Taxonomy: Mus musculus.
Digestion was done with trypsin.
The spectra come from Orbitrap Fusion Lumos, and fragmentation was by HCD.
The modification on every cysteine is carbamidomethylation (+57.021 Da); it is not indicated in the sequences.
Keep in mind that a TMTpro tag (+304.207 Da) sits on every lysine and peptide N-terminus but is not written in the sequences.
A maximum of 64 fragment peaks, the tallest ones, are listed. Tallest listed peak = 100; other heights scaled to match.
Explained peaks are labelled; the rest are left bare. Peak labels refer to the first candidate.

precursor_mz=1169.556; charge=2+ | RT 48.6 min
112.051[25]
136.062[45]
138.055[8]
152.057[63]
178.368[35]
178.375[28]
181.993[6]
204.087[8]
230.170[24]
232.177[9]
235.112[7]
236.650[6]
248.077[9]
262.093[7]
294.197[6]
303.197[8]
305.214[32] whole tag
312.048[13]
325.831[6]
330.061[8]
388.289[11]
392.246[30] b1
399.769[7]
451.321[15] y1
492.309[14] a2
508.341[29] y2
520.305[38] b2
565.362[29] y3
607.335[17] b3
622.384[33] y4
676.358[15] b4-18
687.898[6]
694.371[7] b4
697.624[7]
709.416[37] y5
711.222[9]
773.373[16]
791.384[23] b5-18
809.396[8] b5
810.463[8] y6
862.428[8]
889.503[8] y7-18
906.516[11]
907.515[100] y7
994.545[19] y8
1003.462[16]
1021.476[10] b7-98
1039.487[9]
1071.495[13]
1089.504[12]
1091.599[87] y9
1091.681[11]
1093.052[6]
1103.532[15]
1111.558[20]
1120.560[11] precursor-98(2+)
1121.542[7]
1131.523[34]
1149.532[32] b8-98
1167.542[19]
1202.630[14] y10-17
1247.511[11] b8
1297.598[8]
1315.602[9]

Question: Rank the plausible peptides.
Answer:
* SQSSDT[Phospho]EQPSPTSGGGK: 95%

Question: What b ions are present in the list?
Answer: b1, b2, b3, b4, b5 and b8.

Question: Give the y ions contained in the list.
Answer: y1, y2, y3, y4, y5, y6, y7, y8 and y9.

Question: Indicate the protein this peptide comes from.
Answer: Eukaryotic translation initiation factor 4B (Eif4b, Q8BGD9), residues 495 to 511.